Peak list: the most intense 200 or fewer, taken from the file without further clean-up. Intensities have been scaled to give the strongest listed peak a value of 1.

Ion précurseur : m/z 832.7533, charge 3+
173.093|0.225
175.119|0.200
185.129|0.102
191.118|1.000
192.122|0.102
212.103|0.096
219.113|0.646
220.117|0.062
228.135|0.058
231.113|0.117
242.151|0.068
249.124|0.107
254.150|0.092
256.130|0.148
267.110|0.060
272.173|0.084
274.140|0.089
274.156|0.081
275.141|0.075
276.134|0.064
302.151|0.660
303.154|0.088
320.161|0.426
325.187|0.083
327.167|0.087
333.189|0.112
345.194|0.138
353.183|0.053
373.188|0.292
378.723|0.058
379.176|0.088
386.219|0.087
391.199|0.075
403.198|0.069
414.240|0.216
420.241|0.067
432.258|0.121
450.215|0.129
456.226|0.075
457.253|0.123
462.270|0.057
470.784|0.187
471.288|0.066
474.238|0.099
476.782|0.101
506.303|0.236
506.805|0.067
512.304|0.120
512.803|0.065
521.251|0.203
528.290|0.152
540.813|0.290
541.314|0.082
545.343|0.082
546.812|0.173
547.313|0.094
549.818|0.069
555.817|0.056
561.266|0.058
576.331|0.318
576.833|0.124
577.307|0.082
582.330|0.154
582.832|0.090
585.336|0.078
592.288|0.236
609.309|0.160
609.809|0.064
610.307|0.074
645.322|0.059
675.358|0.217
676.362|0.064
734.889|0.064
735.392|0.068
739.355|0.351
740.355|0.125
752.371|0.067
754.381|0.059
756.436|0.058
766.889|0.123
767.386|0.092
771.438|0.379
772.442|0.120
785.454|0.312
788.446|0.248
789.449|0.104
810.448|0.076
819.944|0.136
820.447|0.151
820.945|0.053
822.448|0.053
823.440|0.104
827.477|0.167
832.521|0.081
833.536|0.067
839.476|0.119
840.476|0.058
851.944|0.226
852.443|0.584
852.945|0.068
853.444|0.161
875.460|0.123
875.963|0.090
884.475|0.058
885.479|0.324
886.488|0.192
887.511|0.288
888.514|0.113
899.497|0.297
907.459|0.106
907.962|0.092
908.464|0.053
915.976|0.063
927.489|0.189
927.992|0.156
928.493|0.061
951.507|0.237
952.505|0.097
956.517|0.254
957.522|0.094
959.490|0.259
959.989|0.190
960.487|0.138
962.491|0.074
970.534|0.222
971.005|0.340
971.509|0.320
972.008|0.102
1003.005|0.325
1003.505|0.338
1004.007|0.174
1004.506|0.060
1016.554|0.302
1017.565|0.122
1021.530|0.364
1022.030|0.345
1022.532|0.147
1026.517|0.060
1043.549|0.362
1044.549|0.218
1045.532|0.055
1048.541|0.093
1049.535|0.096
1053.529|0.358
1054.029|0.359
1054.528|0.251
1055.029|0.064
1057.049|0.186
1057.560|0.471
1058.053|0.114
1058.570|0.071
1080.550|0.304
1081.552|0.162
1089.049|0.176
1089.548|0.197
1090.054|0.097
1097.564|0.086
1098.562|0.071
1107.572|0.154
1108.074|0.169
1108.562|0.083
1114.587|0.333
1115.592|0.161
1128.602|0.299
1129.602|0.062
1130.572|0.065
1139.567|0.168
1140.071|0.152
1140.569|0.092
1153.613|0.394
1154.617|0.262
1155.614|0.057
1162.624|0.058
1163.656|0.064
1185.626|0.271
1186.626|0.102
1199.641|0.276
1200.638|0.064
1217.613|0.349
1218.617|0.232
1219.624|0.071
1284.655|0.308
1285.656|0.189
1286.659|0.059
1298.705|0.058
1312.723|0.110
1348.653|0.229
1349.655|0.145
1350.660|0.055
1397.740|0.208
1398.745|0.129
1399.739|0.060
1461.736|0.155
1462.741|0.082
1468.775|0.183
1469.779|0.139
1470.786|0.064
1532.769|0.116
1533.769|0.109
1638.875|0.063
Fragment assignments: y1 +R = 175.12, y3 +GM[Oxidation] = 379.18, y4 +A = 450.22, y5 +A = 521.25, y6 +A = 592.29, y7 +F = 739.36, y8 +L = 852.44, y9 +V = 951.51, y10 +E = 1080.55, y11 +H = 1217.61, y11²⁺ = 609.31, y12 +M = 1348.65, y13 +L = 1461.74, y14 +A = 1532.77, y14²⁺ = 766.89, y15²⁺ +L = 823.44, y16²⁺ +G = 851.94, y17²⁺ +Q = 915.98, y18²⁺ +S = 959.49, y19²⁺ +S = 1003.01, y20²⁺ +T = 1053.53, y21²⁺ +A = 1089.05, y22²⁺ +T = 1139.57, b2 +AF = 219.11, b3 +T = 320.16, b4 +A = 391.20, y5-CH4SO = 457.25, y6-CH4SO = 528.29, y7-CH4SO = 675.36, y8-CH4SO = 788.45, y9-CH4SO = 887.51, y10-CH4SO = 1016.55, y11-CH4SO = 1153.61, y11-CH4SO²⁺ = 577.31, y12-CH4SO = 1284.66, y13-CH4SO = 1397.74, y14-CH4SO = 1468.78, y14-CH4SO²⁺ = 734.89, y16-CH4SO = 1638.88, y16-CH4SO²⁺ = 819.94, y17-NH3²⁺ = 907.46, y18-CH4SO²⁺ = 927.49, y19-CH4SO²⁺ = 971.01, y20-CH4SO²⁺ = 1021.53, y21-CH4SO²⁺ = 1057.05, y22-CH4SO²⁺ = 1107.57, b3-H2O = 302.15, b4-H2O = 373.19, b5-H2O = 474.24, b6-H2O = 561.27, a2 = 191.12, internal GLA = 242.15, internal TAT-H2O = 256.13, internal TAT = 274.14, a2 iso1 = 192.12, b2 iso1 = 220.12, b3-H2O iso1 = 303.15, y11²⁺ iso1 = 609.81, y11²⁺ iso2 = 610.31, y7-CH4SO iso1 = 676.36, y14-CH4SO²⁺ iso1 = 735.39, y7 iso1 = 740.36, y14²⁺ iso1 = 767.39, y8-CH4SO iso1 = 789.45, y16-CH4SO²⁺ iso1 = 820.45, y16-CH4SO²⁺ iso2 = 820.95, y8 iso1 = 853.44, y9-CH4SO iso1 = 888.51, y17-NH3²⁺ iso1 = 907.96, y17-NH3²⁺ iso2 = 908.46, y18-CH4SO²⁺ iso1 = 927.99, y18-CH4SO²⁺ iso2 = 928.49, y9 iso1 = 952.51, y18²⁺ iso1 = 959.99, y18²⁺ iso2 = 960.49, y19-CH4SO²⁺ iso1 = 971.51, y19-CH4SO²⁺ iso2 = 972.01, y19²⁺ iso1 = 1003.51, y19²⁺ iso2 = 1004.01, y19²⁺ iso3 = 1004.51, y10-CH4SO iso1 = 1017.57, y20-CH4SO²⁺ iso1 = 1022.03, y20-CH4SO²⁺ iso2 = 1022.53, y20²⁺ iso1 = 1054.03, y20²⁺ iso2 = 1054.53, y20²⁺ iso3 = 1055.03, y10 iso1 = 1081.55, y21²⁺ iso1 = 1089.55, y21²⁺ iso2 = 1090.05, y22-CH4SO²⁺ iso1 = 1108.07, y22²⁺ iso1 = 1140.07, y22²⁺ iso2 = 1140.57, y11-CH4SO iso1 = 1154.62, y11-CH4SO iso2 = 1155.61, y11 iso1 = 1218.62, y11 iso2 = 1219.62, y12-CH4SO iso1 = 1285.66, y12-CH4SO iso2 = 1286.66, y12 iso1 = 1349.66, y12 iso2 = 1350.66, y13-CH4SO iso1 = 1398.75, y13-CH4SO iso2 = 1399.74, y13 iso1 = 1462.74, y14-CH4SO iso1 = 1469.78, y14-CH4SO iso2 = 1470.79, y14 iso1 = 1533.77
Candidate peptides:
1. AFTATSSQGLALMHEVLFAAAGM[Oxidation]R, 99%
Mods: oxidation on M23 | Theoretical neutral mass: 2495.2301 Da | Mass error: +3.2 ppm | Explained intensity: 62% | Bonds covered: 21 of 23 | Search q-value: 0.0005

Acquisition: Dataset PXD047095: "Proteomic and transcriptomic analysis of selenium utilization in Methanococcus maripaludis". The sample analysed here came from Methanococcus maripaludis. The study asks which genes and proteins of the methanogenic archaeon Methanococcus maripaludis respond to selenium supply. Five replicate cultures grown with selenite (culture 0) were serially passaged eight times in selenium-free medium (cultures 1 to 8), and the proteome and transcriptome of selenium-adequate and selenium-depleted cells were compared. Selenium sources and putative transporter mutants were further tested with a reporter strain. Sample details: strain: JJ (DSM 2067); genome: CP026606; material: cells; medium: McSe medium. Digestion: trypsin. Spectra were acquired by HCD fragmentation; the instrument was Q Exactive.